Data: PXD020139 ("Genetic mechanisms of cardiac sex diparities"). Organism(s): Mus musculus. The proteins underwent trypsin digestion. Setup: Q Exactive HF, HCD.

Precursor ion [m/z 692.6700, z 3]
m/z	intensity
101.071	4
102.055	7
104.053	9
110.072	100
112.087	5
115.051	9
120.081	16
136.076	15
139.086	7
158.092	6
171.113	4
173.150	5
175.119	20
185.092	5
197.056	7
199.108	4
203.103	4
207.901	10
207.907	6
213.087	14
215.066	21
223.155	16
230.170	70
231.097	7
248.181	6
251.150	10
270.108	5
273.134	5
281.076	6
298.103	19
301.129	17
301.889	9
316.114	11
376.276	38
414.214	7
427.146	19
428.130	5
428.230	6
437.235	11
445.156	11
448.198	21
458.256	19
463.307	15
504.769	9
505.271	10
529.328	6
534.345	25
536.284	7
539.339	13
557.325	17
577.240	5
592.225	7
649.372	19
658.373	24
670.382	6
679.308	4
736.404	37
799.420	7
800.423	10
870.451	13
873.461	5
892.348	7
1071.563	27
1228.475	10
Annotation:
- 376.276: y_1+ +K(tmt)
- 539.339: y_2+ +Y
- 670.382: y_3+ +M
- 799.420: y_4+ +E
- 458.256: b_2+ +(tmt)-NN
- 557.325: b_3+ +V
- 658.373: b_4+ +T
- 870.451: b_6+ +PD
- 529.328: a_3+
- 102.055: imm. E
- 104.053: imm. M
- 136.076: imm. Y
- 230.170: tag ion
Potential peptides:
1. (tmt)-NNVTPDMM(ox)EEMYK(tmt) - 0.50
2. (tmt)-NNVTPDM(ox)MEEMYK(tmt) - 0.45
Protein match: Large ribosomal subunit protein uL18 (Rpl5, P47962)
Protein positions: 229-241
Organism: Mus musculus
Observed mass: 2074.988 Da